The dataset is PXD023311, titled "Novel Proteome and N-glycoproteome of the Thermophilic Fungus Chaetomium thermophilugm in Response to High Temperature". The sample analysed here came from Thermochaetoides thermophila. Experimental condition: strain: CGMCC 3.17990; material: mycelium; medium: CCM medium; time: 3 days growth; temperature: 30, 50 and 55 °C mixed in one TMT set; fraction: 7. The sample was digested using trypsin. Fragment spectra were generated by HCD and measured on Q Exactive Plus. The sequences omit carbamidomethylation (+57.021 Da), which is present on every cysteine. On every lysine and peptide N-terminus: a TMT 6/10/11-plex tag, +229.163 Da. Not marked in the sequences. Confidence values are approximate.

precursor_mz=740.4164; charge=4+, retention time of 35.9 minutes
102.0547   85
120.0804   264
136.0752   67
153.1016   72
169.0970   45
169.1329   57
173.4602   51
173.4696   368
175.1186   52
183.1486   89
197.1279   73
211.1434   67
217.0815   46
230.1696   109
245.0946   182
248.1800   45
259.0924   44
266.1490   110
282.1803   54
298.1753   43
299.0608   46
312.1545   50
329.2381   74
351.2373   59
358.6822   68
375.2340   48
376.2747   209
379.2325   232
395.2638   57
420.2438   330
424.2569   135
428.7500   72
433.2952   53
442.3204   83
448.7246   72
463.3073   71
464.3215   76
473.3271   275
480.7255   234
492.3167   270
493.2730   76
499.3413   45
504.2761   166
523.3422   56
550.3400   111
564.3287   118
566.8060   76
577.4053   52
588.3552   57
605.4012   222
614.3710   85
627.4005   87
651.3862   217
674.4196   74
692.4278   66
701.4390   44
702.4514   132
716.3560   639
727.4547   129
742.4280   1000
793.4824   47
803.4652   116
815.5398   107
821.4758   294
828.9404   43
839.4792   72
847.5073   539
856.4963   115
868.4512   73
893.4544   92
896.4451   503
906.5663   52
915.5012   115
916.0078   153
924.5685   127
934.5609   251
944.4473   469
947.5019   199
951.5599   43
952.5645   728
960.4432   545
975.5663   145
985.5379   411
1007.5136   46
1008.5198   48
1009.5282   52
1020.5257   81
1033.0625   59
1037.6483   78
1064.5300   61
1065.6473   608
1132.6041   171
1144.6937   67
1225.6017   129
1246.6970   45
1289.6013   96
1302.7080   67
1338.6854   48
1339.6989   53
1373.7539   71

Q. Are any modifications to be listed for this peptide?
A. The answer is yes: oxidation on M19.

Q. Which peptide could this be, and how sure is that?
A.
#1 VLGQDPLIPPALLISEIPM(ox)PDESLR: 0.99

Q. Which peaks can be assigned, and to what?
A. 102.05 imm. E | 175.12 y1 | 230.17 tag ion | 266.15 int. PPA | 282.18 int. PAL | 329.24 b1 | 358.68 y6²⁺ | 375.23 y3 | 379.23 int. IPPA | 395.26 int. PALL | 442.32 b2 | 448.72 y8-CH4SO²⁺ | 480.73 y8²⁺ | 492.32 int. PPALL | 499.34 b3 | 504.28 y4 | 605.40 int. PPALLI | 627.40 b4 | 716.36 y6 | 742.43 b5 | 821.48 b6-H2O | 839.48 b6 | 896.45 y8-CH4SO | 915.50 y17-CH4SO²⁺ | 916.01 y17-CH4SO²⁺+i | 924.57 a7 | 934.56 b7-H2O | 947.50 y17²⁺ | 952.56 b7 | 960.44 y8 | 1009.53 y9-CH4SO | 1037.65 a8 | 1065.65 b8 | 1144.69 b9-H2O | 1225.60 y11-CH4SO | 1289.60 y11 | 1338.69 y12-CH4SO | 1339.70 y12-CH4SO+i

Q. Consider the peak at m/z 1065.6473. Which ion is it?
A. m/z 1065.6473 corresponds to b8, i.e. the first 8 residues (VLGQDPLI), charge 1+.

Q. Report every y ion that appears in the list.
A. y1, y3, y4, y6, y8, y11 and y17.

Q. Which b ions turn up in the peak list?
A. b1, b2, b3, b4, b5, b6, b7 and b8.

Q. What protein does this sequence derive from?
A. Phospho-2-dehydro-3-deoxyheptonate aldolase (CTHT_0044960, G0S988, Chaetomium thermophilum), residues 16 to 40.